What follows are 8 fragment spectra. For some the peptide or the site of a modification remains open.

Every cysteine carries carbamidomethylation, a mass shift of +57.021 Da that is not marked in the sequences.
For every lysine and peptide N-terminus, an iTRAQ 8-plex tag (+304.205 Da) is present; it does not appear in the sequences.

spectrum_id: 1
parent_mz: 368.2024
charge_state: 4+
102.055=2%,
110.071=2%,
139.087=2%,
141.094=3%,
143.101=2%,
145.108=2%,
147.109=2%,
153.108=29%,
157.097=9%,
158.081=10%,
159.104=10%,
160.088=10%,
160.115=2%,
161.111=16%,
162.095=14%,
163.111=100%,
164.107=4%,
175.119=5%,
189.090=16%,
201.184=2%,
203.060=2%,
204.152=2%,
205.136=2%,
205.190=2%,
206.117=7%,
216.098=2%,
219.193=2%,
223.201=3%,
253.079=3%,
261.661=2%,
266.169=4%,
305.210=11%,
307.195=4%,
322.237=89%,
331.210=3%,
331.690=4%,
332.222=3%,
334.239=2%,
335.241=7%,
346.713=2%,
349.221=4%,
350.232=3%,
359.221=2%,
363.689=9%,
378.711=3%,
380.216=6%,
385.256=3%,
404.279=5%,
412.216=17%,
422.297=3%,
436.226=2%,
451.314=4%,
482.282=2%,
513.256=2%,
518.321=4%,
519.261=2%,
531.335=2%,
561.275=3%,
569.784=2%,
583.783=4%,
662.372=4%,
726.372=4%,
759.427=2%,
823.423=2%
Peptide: VNQPPM(ox)GLHR at M+1
Conf.: less likely
Competing matches: VNQ(deam)PPM(ox)GLHR, less likely
Identified fragments under the best match:
| m/z | ion |
|---|---|
| 110.071 | Imm-H |
| 175.119 | y(1) |
| 305.210 | cleaved tag |
| 331.690 | y(6)-CH4SO++ |
| 363.689 | y(6)++ |
| 380.216 | y(7)-CH4SO++ |
| 404.279 | b(1) |
| 412.216 | y(7)++ |
| 482.282 | y(4) |
| 518.321 | b(2) |
| 662.372 | y(6)-CH4SO |
| 726.372 | y(6) |
| 759.427 | y(7)-CH4SO |
| 823.423 | y(7) |

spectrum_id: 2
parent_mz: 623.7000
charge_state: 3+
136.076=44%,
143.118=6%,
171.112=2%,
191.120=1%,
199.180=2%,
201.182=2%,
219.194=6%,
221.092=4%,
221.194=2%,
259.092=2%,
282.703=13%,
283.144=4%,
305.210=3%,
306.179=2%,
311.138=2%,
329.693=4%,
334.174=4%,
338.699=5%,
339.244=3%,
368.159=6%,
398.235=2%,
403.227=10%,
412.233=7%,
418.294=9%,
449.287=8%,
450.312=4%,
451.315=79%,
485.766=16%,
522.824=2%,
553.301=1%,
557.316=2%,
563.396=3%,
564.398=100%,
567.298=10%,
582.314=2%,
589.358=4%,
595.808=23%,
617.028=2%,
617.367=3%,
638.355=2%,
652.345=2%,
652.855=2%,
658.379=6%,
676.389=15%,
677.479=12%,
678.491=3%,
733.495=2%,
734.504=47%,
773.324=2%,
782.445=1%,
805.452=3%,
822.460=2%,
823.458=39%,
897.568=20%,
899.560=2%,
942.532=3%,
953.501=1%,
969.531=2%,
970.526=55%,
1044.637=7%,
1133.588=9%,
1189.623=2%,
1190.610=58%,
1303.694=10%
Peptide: IGNSFFYGILK at M+2
Conf.: almost certain
Competing matches: -
Residues the ladder does not order: G2-N3
Identified fragments:
| m/z | ion |
|---|---|
| 136.076 | Imm-Y |
| 143.118 | int GI-CO |
| 171.112 | int GI |
| 221.092 | int YG |
| 282.703 | y(2)++ |
| 283.144 | int FY-CO |
| 305.210 | cleaved tag |
| 311.138 | int FY |
| 334.174 | int YGI |
| 339.244 | y(3)++ |
| 368.159 | int FYG |
| 418.294 | b(1) |
| 449.287 | y(5)++ |
| 451.315 | y(1) |
| 522.824 | y(6)++ |
| 564.398 | y(2) |
| 589.358 | b(3) |
| 617.028 | p-H2O+++ |
| 617.367 | p-H2O+++ isotope |
| 658.379 | b(4)-H2O |
| 676.389 | b(4) |
| 677.479 | y(3) |
| 734.504 | y(4) |
| 805.452 | b(5)-H2O |
| 823.458 | b(5) |
| 897.568 | y(5) |
| 942.532 | a(6) |
| 953.501 | b(6)-NH3 |
| 970.526 | b(6) |
| 1044.637 | y(6) |
| 1133.588 | b(7) |
| 1190.610 | b(8) |
| 1303.694 | b(9) |

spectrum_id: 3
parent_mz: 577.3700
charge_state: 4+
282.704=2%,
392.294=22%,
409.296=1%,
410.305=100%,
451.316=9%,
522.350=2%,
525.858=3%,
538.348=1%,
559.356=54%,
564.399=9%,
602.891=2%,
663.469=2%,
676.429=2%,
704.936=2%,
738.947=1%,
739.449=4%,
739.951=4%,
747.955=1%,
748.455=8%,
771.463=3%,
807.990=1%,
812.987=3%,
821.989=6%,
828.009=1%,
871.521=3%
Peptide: KVTLPGFGSFVLK at M+1
Conf.: almost certain
Competing matches: -
Residues the ladder does not order: K1-L4, P5-G6
Identified fragments:
| m/z | ion |
|---|---|
| 282.704 | y(2)++ |
| 451.316 | y(1) |
| 525.858 | b(4)++ |
| 564.399 | y(2) |
| 602.891 | b(6)++ |
| 663.469 | y(3) |
| 676.429 | b(7)++ |
| 704.936 | b(8)++ |
| 739.449 | b(9)-H2O++ |
| 739.951 | b(9)-H2O++ isotope |
| 748.455 | b(9)++ |
| 812.987 | b(10)-H2O++ |
| 821.989 | b(10)++ |
| 871.521 | b(11)++ |

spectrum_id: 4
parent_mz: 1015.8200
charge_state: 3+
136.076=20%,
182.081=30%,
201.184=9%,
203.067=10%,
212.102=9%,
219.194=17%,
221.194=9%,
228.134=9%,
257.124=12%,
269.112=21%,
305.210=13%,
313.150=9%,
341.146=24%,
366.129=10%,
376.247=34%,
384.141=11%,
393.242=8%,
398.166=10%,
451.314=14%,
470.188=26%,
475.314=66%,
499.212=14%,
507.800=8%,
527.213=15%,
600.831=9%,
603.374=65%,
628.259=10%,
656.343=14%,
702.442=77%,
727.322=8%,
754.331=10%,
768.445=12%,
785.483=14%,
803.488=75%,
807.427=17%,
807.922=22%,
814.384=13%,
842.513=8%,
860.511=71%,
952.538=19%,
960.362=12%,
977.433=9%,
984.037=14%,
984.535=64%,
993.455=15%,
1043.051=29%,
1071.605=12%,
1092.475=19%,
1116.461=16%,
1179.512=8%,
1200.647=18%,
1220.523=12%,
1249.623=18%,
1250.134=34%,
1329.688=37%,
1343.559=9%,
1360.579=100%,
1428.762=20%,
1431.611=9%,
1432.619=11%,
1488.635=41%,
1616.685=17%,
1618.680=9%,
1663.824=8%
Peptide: AVQVTGPGGEEVQGAPFRPSNDYDSY at M+1
Conf.: almost certain
Competing matches: -
Residues the ladder does not order: P7-G9, P16-F17, P19-D22
Identified fragments:
| m/z | ion |
|---|---|
| 136.076 | Imm-Y |
| 182.081 | y(1) |
| 203.067 | int DS |
| 212.102 | int GPG |
| 228.134 | int VQ |
| 257.124 | int QGA |
| 269.112 | y(2) |
| 305.210 | cleaved tag |
| 313.150 | int TGPG |
| 341.146 | int PGGE |
| 366.129 | y(3)-H2O |
| 376.247 | b(1) |
| 384.141 | y(3) |
| 470.188 | int PGGEE |
| 475.314 | b(2) |
| 603.374 | b(3) |
| 702.442 | b(4) |
| 785.483 | b(5)-H2O |
| 803.488 | b(5) |
| 860.511 | b(6) |
| 960.362 | y(8) |
| 1043.051 | b(18)++ |
| 1071.605 | b(9) |
| 1116.461 | y(9) |
| 1200.647 | b(10) |
| 1249.623 | b(22)++ |
| 1250.134 | b(22)++ isotope |
| 1329.688 | b(11) |
| 1343.559 | y(11)-NH3 |
| 1360.579 | y(11) |
| 1428.762 | b(12) |
| 1431.611 | y(12) |
| 1432.619 | y(12) isotope |
| 1488.635 | y(13) |
| 1616.685 | y(14) |

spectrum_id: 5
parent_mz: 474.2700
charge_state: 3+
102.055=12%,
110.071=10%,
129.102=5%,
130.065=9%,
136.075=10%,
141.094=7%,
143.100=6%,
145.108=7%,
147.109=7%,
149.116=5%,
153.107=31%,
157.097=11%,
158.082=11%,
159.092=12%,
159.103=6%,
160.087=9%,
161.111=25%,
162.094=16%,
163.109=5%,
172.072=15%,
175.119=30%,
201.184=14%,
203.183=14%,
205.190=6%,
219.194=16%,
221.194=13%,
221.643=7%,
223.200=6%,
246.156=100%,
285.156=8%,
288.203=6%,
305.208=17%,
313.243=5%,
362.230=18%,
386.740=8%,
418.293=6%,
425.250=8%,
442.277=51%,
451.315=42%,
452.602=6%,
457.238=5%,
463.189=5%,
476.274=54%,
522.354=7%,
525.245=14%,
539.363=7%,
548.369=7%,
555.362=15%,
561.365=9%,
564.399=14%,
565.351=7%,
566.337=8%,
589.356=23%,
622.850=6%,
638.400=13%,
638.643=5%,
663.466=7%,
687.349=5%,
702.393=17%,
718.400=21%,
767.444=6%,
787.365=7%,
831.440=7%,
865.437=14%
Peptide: GNIEM(ox)IPAVR at M+1
Conf.: almost certain
Competing matches: -
Residues the ladder does not order: P7-V9
Identified fragments:
| m/z | ion |
|---|---|
| 102.055 | Imm-E |
| 175.119 | y(1) |
| 221.643 | y(4)++ |
| 362.230 | b(1) |
| 425.250 | y(4)-NH3 |
| 442.277 | y(4) |
| 452.602 | p-CH4SO+++ |
| 476.274 | b(2) |
| 555.362 | y(5) |
| 561.365 | a(3) |
| 589.356 | b(3) |
| 638.400 | y(6)-CH4SO |
| 702.393 | y(6) |
| 718.400 | b(4) |
| 767.444 | y(7)-CH4SO |
| 831.440 | y(7) |
| 865.437 | b(5) |

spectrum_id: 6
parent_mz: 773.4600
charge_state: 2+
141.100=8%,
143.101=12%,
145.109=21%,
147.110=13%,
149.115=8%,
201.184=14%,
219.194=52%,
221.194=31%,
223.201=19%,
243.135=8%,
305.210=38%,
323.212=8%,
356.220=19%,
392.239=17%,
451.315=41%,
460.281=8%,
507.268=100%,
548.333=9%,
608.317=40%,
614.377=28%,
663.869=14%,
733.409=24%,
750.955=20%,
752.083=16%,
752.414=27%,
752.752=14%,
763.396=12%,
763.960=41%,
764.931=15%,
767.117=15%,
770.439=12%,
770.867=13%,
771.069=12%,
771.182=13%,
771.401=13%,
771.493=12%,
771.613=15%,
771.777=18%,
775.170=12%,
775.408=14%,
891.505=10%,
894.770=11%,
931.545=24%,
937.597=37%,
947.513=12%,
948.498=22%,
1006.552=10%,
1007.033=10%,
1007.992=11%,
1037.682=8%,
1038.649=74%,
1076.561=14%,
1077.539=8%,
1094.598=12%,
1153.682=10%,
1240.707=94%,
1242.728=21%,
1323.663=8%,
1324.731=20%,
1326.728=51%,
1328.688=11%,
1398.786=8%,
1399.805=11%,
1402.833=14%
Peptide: SDTPLIYK at M+1
Conf.: highly likely
Competing matches: -
Residues the ladder does not order: P4-I6
Identified fragments:
| m/z | ion |
|---|---|
| 305.210 | cleaved tag |
| 392.239 | b(1) |
| 451.315 | y(1) |
| 507.268 | b(2) |
| 608.317 | b(3) |
| 614.377 | y(2) |
| 763.960 | p-H2O++ |
| 931.545 | b(6) |
| 937.597 | y(5) |
| 1038.649 | y(6) |
| 1094.598 | b(7) |
| 1153.682 | y(7) |

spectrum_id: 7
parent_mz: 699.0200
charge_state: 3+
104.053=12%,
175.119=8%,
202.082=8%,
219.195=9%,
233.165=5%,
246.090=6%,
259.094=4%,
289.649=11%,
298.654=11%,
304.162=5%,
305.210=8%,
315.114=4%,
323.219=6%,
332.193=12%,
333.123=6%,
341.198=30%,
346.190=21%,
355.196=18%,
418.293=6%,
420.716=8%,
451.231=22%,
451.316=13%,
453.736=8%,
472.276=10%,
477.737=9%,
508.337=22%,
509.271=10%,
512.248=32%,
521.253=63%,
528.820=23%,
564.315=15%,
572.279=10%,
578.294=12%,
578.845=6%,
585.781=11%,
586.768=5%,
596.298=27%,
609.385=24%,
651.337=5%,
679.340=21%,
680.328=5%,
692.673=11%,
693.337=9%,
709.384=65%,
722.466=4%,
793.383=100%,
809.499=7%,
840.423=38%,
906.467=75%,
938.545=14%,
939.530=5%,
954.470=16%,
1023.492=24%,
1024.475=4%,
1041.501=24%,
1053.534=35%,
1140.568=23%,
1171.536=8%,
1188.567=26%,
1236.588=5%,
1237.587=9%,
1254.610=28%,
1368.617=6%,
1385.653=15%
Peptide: GM(ox)SIMNSFINDIFER at M+1
Conf.: almost certain
Competing matches: -
Residues the ladder does not order: G1-M2
Identified fragments:
| m/z | ion |
|---|---|
| 104.053 | Imm-M |
| 175.119 | y(1) |
| 202.082 | int NS |
| 246.090 | int MN |
| 304.162 | y(2) |
| 305.210 | cleaved tag |
| 315.114 | int MNS-H2O |
| 333.123 | int MNS |
| 451.231 | y(3) |
| 453.736 | y(7)++ |
| 509.271 | b(2) |
| 564.315 | y(4) |
| 578.294 | b(3)-H2O |
| 596.298 | b(3) |
| 679.340 | y(5) |
| 692.673 | p-H2O+++ |
| 693.337 | y(11)++ |
| 709.384 | b(4) |
| 793.383 | y(6) |
| 840.423 | b(5) |
| 906.467 | y(7) |
| 954.470 | b(6) |
| 1023.492 | b(7)-H2O |
| 1024.475 | b(7)-NH3 |
| 1041.501 | b(7) |
| 1053.534 | y(8) |
| 1140.568 | y(9) |
| 1171.536 | b(8)-NH3 |
| 1188.567 | b(8) |
| 1236.588 | y(10)-H2O |
| 1237.587 | y(10)-NH3 |
| 1254.610 | y(10) |
| 1368.617 | y(11)-NH3 |
| 1385.653 | y(11) |

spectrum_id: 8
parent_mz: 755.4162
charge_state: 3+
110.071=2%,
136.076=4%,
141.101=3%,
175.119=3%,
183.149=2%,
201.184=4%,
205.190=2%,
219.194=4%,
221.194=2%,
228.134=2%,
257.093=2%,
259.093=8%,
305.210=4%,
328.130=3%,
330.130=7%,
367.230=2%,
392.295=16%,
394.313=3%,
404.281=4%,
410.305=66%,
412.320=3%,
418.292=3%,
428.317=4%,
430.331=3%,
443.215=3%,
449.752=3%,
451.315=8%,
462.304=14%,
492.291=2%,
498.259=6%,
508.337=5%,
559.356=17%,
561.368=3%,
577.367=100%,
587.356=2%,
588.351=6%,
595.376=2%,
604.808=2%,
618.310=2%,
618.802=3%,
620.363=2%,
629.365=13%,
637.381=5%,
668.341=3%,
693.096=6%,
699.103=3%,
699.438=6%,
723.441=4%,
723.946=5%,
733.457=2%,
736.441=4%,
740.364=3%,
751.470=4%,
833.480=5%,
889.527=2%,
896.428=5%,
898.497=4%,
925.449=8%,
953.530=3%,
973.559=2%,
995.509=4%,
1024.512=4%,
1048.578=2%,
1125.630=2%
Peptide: VFSIM(ox)LNLVN(deam)AAEVQHR at M+2
Conf.: less likely
Competing matches: VFSIM(ox)LNLVNAAEVQ(deam)HR at M+2, less likely
Identified fragments under the best match:
| m/z | ion |
|---|---|
| 110.071 | Imm-H |
| 175.119 | y(1) |
| 305.210 | cleaved tag |
| 404.281 | b(1) |
| 620.363 | b(3)-H2O |
| 668.341 | y(5) |
| 733.457 | b(4)-H2O |
| 751.470 | b(4) |
| 898.497 | b(5) |
| 925.449 | y(8) |
| 1024.512 | y(9) |
| 1125.630 | b(7) |

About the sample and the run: Sample organism: Phaeodactylum tricornutum. Enzymatic digestion was performed using trypsin. Instrument = LTQ Orbitrap Velos.